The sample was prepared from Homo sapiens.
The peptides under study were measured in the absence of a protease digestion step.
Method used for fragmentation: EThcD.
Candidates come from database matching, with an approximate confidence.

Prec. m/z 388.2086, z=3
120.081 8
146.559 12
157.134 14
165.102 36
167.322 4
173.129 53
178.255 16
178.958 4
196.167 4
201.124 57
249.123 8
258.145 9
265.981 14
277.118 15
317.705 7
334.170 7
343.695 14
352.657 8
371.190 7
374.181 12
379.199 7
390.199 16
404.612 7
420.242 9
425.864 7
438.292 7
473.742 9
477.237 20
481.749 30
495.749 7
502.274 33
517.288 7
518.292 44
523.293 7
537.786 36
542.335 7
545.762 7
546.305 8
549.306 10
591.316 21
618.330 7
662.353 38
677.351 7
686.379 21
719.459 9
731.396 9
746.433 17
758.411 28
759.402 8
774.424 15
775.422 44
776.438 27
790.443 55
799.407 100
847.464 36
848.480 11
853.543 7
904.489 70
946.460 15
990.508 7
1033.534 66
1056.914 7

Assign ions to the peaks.
390.199 is y4, 518.292 is y5, 686.379 is y7, 343.695 is y7^2+, 481.749 is y9^2+, 374.181 is z4, 502.274 is z5, 799.407 is z8, 946.460 is z9, 473.742 is z9^2+, 201.124 is b2, 477.237 is b4, 591.316 is c5, 662.353 is c6, 790.443 is c7, 847.464 is c8, 904.489 is c9, 1033.534 is c10, 258.145 is y2-H2O, 173.129 is a2, 249.123 is internal FE-CO, 277.118 is internal FE, 120.081 is imm F

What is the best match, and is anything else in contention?
SIFEPAKGGEK (99%)

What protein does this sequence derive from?
Double-stranded RNA-specific adenosine deaminase (ADAR, P55265), residues 938 to 948.